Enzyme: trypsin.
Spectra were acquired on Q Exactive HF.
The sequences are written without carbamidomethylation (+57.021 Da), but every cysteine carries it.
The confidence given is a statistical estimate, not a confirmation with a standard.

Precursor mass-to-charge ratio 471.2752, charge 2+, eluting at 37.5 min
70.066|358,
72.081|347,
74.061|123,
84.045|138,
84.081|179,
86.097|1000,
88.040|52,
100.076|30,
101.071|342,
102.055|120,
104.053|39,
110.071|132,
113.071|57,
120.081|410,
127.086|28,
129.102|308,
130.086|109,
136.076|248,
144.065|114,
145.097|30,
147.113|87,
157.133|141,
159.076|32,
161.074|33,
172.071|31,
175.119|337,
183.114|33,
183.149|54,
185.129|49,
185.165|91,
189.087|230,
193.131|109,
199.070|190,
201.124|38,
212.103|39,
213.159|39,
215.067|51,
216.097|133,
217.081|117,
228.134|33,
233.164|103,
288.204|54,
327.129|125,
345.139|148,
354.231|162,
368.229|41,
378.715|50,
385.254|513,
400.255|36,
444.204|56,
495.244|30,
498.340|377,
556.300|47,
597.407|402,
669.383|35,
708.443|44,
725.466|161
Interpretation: no confident match